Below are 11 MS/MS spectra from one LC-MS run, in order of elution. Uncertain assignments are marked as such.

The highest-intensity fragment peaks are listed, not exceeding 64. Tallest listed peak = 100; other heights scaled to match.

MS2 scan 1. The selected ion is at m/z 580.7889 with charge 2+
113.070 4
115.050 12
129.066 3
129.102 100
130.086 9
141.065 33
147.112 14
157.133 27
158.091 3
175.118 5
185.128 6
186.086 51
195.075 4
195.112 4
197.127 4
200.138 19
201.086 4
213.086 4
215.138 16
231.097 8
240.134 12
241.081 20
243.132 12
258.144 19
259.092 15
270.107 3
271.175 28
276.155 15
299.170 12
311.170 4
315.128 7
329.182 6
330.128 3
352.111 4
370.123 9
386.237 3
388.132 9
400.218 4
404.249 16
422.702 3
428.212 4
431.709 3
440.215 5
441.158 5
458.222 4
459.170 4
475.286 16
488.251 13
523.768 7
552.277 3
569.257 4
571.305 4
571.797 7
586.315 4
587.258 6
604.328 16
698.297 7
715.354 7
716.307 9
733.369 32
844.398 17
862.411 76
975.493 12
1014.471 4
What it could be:
1. GGAIEEEAKEK - 0.99
PTMs: none; Molecular formula: C48H81N13O20; Monoisotopic mass: 1159.5721 Da; Protein's organism: Homo sapiens; Cleavage: one end was not made by the enzyme
Fragment assignments:
mz,ion
115.050,b2
129.066,int. GA
129.102,y1-H2O
130.086,y1-NH3
147.112,y1
157.133,int. AI-CO
158.091,a3
185.128,int. AI
186.086,b3
200.138,int. AK
201.086,int. EA
215.138,int. IE-CO
231.097,int. EE-CO
241.081,int. EE-H2O
243.132,int. IE
258.144,y2-H2O
259.092,int. EE
271.175,a4
276.155,y2
299.170,b4
311.170,int. EAK-H2O
329.182,int. EAK
330.128,int. EEA
370.123,int. EEE-H2O
386.237,y3-H2O
388.132,int. EEE
400.218,a5
404.249,y3
422.702,y7-H2O++
428.212,b5
431.709,y7++
458.222,int. EEAK
459.170,int. EEEA
475.286,y4
488.251,y8++
523.768,y9++
552.277,y10++
586.315,y5-H2O
604.328,y5
715.354,y6-H2O
733.369,y6
844.398,y7-H2O
862.411,y7
975.493,y8
1014.471,b10

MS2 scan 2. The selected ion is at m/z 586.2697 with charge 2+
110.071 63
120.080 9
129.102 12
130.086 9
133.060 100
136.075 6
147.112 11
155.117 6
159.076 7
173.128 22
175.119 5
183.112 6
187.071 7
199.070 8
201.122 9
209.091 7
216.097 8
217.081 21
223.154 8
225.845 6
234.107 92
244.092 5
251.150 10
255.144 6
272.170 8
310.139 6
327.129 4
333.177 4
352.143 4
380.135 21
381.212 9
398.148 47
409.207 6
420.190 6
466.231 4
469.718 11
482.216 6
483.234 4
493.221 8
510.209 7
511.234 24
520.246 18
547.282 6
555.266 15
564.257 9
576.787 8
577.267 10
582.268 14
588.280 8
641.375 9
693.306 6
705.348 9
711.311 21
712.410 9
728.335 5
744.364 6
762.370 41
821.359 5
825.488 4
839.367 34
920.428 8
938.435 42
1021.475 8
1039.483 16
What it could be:
1. EMHLAEQVTN - 0.99
PTMs: none; Molecular formula: C48H78N14O18S; Monoisotopic mass: 1170.5339 Da; Protein's organism: Homo sapiens; Cleavage: one end was not made by the enzyme
Fragment assignments:
mz,ion
110.071,imm(H)
133.060,y1
173.128,int. VT-CO
183.112,int. VT-H2O
201.122,int. VT
216.097,y2-H2O
217.081,y2-NH3
223.154,int. HL-CO
234.107,y2
251.150,int. HL
333.177,y3
380.135,b3-H2O
398.148,b3
420.190,b7++
469.718,b8++
483.234,a4
493.221,b4-H2O
511.234,b4
520.246,b9++
564.257,b5-H2O
577.267,precursor-H2O++
582.268,b5
693.306,b6-H2O
711.311,b6
821.359,b7-H2O
839.367,b7
920.428,b8-H2O
938.435,b8
1021.475,b9-H2O
1039.483,b9

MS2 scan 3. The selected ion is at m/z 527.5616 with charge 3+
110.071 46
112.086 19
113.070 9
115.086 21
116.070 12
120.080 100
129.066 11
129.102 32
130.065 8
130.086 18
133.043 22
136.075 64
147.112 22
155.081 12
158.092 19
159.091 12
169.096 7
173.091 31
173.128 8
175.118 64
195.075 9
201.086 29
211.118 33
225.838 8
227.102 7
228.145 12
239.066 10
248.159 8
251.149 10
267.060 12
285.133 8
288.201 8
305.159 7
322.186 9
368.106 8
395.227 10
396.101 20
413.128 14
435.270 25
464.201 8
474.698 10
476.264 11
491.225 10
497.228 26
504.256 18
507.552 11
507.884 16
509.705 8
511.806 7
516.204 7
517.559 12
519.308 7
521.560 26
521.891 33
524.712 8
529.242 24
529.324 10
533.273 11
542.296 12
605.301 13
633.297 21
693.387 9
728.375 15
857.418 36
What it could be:
1. ARFEELC[Carbamidomethyl]SDLFR with a calcium ion in place of two protons (+37.947 Da); the site is not settled - 0.90
Fragment assignments:
mz,ion
112.086,imm(R-NH3)
120.080,imm(F)
133.043,imm(C(cam))
158.092,y1-NH3
175.118,y1
211.118,b2-NH3
228.145,b2
305.159,y2-NH3
322.186,y2
435.270,y3
474.698,y7++
476.264,a4
497.228,b8++
504.256,b4
521.560,precursor-H2O+++
521.891,precursor-NH3+++
605.301,a5
633.297,b5
728.375,b6-H2O

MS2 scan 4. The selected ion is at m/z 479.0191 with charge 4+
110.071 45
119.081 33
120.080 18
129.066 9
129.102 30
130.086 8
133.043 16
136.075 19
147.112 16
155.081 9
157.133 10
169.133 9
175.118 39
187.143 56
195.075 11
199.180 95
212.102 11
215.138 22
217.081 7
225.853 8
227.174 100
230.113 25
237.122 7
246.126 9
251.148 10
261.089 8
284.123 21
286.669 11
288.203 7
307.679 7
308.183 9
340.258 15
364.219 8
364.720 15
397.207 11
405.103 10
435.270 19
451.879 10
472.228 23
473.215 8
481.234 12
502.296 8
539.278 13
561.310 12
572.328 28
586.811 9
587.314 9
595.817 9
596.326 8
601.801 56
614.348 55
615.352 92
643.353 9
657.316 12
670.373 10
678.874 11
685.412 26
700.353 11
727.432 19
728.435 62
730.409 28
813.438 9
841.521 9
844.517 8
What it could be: no peptide assigned

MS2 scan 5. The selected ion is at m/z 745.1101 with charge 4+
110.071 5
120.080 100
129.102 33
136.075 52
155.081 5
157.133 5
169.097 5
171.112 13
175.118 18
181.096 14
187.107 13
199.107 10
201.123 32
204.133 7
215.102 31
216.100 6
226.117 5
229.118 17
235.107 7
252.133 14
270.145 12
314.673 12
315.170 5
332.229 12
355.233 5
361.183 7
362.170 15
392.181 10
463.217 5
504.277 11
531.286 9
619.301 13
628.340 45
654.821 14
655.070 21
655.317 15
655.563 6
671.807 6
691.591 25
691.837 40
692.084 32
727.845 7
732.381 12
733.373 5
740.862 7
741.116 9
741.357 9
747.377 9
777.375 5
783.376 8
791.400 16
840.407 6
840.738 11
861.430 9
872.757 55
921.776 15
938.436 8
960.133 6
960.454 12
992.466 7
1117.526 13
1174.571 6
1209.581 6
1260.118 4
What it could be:
1. VDFPTAIGMVVERD[Dehydrated]DGSTLMEIDGDKGK - 0.10
2. VDFPTAIGMVVERDD[Dehydrated]GSTLMEIDGDKGK - 0.10
3. VDFPTAIGMVVERDDGST[Dehydrated]LMEIDGDKGK - 0.10
4. VDFPTAIGMVVERDDGS[Dehydrated]TLMEIDGDKGK - 0.05
The peaks do not settle the modification site.
Fragment assignments (first sequence):
mz,ion
120.080,imm(F)
129.102,y1-H2O
187.107,a2
204.133,y2
215.102,b2
252.133,int. PTA-H2O
270.145,int. PTA
332.229,y3
362.170,b3
504.277,y5
619.301,y6
654.821,y25++++
655.070,y25++++ 13C
655.317,y25++++ 13C2
655.563,y25++++ 13C3
691.591,y26++++
691.837,y26++++ 13C
692.084,y26++++ 13C2
732.381,y7
740.862,precursor-NH3++++
741.116,precursor-NH3++++ 13C
840.407,y24+++
840.738,y24+++ 13C
861.430,y8
872.757,y25+++
921.776,y26+++
960.133,y27+++
992.466,y9
1117.526,y21++
1209.581,y23++
1260.118,y24++

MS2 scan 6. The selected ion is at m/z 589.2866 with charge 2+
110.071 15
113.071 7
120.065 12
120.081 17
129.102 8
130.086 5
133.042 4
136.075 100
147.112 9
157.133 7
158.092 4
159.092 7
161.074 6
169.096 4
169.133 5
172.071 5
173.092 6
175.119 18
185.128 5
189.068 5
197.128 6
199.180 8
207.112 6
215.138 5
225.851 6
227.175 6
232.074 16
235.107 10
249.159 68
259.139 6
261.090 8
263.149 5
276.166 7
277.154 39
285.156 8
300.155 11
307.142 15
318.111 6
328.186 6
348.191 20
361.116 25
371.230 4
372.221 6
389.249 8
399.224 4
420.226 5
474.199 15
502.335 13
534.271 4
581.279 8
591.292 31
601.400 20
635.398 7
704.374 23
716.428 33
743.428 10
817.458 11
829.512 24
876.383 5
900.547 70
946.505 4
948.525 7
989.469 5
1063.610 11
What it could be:
1. [Carbamyl]-GMEILGNLC[Carbamidomethyl]K - 0.85
PTMs: carbamylation on the N-terminus and carbamidomethylation on C9; Molecular formula: C48H84N14O16S2; Monoisotopic mass: 1176.5631 Da; Protein's organism: Homo sapiens
Fragment assignments:
mz,ion
129.102,y1-H2O
130.086,y1-NH3
133.042,imm(C(cam))
147.112,y1
232.074,b2
307.142,y2
361.116,b3
420.226,y3
474.199,b4
534.271,y4
591.292,y5
704.374,y6
817.458,y7
946.505,y8

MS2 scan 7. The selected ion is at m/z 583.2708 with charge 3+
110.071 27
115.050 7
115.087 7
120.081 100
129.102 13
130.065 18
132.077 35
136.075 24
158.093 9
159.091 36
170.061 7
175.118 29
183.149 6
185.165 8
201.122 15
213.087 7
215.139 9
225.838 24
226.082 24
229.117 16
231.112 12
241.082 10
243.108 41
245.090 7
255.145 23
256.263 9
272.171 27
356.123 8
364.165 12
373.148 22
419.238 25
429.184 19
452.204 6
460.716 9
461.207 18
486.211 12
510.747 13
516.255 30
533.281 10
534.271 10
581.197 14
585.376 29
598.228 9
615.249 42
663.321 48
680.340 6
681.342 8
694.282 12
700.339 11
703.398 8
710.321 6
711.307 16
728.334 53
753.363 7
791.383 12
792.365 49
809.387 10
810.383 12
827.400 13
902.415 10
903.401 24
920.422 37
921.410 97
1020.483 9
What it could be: no confident match

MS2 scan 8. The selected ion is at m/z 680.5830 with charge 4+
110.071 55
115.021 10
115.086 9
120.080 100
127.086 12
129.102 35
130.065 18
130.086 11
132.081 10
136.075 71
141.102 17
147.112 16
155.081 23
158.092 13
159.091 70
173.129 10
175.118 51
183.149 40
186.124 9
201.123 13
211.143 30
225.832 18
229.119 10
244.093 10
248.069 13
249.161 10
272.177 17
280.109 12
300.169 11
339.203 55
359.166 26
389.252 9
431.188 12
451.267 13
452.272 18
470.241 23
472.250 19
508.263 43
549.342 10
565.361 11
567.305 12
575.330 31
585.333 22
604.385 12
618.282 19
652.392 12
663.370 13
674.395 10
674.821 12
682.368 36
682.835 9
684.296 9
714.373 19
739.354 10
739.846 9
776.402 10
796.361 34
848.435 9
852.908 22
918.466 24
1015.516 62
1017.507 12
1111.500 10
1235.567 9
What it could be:
1. GKEDGKDSEFAAIENLPGFELLSD[Dehydrated]R - 0.50
2. GKEDGKDSEFAAIENLPGFELLS[Dehydrated]DR - 0.35
The peaks do not settle the modification site.
Protein's organism: Homo sapiens
Fragment assignments (first sequence):
mz,ion
120.080,imm(F)
158.092,y1-NH3
175.118,y1
186.124,b2
359.166,y3
431.188,int. PGFE
472.250,y4
508.263,y9++
585.333,y5
618.282,b12++
674.821,b13++
714.373,y6
796.361,b15++
852.908,b16++
918.466,y8
1015.516,y9

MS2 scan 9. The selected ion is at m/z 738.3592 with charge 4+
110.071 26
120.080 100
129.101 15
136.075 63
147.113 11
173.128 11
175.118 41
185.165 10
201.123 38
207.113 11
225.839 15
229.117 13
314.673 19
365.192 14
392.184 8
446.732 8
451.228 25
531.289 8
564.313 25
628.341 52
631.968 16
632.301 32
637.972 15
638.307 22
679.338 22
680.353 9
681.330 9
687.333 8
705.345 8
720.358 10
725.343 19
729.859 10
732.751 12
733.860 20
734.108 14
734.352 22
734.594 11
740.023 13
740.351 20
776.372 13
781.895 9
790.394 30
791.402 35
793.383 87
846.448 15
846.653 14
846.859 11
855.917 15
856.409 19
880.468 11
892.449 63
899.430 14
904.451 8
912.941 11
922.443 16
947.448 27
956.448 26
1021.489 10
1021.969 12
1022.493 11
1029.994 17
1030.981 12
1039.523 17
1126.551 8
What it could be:
1. QVHPDTGISSK[Carbamidomethyl]AMGIMNSFVNDIFER - 0.50
2. QVHPDTGISSKAM[Carbamidomethyl]GIMNSFVNDIFER - 0.10
3. QVHPD[Carbamidomethyl]TGISSKAMGIMNSFVNDIFER - 0.05
The peaks do not settle the modification site.
Fragment assignments (first sequence):
mz,ion
110.071,imm(H)
120.080,imm(F)
173.128,int. IS-CO
175.118,y1
201.123,int. IS
229.117,int. DI
365.192,b3
446.732,y7++
451.228,y3
564.313,y4
637.972,b18+++
638.307,b18+++ 13C
679.338,y5
705.345,b13++
725.343,b14-NH3++
733.860,b14++
734.108,precursor-NH3++++
734.352,y12-NH3++
781.895,b15-NH3++
790.394,b15++
793.383,y6
855.917,b16++
892.449,y7
912.941,b17++
947.448,b18-H2O++
956.448,b18++
1021.489,b19-NH3++
1022.493,b10
1029.994,b19++
1039.523,y8
1126.551,y9

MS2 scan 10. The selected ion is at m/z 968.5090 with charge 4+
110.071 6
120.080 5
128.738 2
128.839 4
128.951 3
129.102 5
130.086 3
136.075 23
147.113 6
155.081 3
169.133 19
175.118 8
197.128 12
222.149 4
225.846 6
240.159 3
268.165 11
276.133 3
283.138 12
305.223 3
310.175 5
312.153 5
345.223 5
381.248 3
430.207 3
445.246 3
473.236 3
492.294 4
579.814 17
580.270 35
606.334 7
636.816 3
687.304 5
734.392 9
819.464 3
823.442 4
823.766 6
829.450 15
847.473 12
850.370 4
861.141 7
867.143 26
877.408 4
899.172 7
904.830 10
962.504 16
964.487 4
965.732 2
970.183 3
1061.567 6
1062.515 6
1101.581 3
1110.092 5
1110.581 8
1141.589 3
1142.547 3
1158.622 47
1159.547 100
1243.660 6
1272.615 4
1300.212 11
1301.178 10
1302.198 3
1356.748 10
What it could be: none found

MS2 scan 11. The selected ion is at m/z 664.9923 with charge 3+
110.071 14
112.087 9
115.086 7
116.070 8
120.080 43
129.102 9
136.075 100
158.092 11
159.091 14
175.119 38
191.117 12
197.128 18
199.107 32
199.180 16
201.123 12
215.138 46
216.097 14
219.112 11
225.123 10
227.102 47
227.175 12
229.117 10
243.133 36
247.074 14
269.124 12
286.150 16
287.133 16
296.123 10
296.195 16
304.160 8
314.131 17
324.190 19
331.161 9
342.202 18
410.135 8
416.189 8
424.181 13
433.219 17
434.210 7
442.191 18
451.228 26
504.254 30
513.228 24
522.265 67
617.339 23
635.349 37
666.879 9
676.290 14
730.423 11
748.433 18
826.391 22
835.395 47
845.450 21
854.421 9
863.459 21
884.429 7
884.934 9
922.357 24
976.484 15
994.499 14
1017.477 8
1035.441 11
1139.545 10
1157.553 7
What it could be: not identified

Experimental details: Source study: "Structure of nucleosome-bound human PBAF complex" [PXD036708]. The biological source of the sample is Homo sapiens. Structural study of the recombinant 13-subunit human PBAF chromatin remodeling complex bound to an in vitro acetylated nucleosome in the ADP-BeF3 state. Cross-linking mass spectrometry of the PBAF-nucleosome complex supported cryo-EM model building; the three runs are repeat injections of one cross-linked sample. Sample conditions: strain: Expi293F; material: purified recombinant PBAF complex bound to acetylated nucleosome; treatment: DSS cross-linking with ADP-BeF3. The proteins were cleaved with trypsin. Instrument and fragmentation method: Q Exactive, HCD.